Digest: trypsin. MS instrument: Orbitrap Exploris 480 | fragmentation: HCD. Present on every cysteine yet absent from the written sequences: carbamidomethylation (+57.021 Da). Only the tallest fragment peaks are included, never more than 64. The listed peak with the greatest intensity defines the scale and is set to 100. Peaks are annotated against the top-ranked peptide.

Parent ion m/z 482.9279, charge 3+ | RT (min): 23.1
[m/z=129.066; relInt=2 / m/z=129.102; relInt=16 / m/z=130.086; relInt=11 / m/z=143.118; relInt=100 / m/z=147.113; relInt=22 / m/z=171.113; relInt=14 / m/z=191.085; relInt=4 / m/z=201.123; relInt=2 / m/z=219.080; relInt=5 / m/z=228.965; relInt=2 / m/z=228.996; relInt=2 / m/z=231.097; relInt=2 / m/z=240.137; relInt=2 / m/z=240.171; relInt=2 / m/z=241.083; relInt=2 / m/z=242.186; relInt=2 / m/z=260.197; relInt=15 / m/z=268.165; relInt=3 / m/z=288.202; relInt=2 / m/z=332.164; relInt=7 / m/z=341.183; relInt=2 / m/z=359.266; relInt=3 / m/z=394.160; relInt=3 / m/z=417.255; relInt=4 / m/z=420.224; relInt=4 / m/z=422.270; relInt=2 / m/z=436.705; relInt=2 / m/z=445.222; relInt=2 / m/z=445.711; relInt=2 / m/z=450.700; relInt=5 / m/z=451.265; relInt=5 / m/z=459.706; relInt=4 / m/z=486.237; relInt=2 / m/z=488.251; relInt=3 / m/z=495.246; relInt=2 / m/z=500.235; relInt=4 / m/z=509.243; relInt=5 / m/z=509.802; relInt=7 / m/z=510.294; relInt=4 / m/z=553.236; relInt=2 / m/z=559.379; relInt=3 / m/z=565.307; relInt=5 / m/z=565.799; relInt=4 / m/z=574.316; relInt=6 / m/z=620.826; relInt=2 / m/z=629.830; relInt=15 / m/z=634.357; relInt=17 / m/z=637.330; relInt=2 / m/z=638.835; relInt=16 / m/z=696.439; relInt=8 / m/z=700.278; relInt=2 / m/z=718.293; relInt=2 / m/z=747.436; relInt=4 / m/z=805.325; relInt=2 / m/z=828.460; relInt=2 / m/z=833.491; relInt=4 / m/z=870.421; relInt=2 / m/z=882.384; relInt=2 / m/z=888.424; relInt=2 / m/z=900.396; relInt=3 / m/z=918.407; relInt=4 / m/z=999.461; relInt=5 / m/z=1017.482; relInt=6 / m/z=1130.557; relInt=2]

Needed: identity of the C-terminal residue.
Lysine (K).

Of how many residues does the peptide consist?
The peptide has 13 residues.

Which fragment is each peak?
147.113 y1 +K; 260.197 y2 +L; 359.266 y3 +V; 559.379 y5 +SL; 696.439 y6 +H; 833.491 y7 +H; 417.255 y7²⁺; 574.316 y10²⁺ +EGQ; 638.835 y11²⁺ +E; 171.113 b2 +GI; 129.102 y1-H2O; 130.086 y1-NH3; 242.186 y2-H2O; 565.307 y10-H2O²⁺; 565.799 y10-NH3²⁺; 629.830 y11-H2O²⁺; 143.118 a2; 201.123 internal SL

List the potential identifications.
#1 GIEEGQHHSLVLK (99%)

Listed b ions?
b2.

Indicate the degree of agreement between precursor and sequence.
Taking 482.9282 as the calculated m/z, the error equals -0.6 ppm.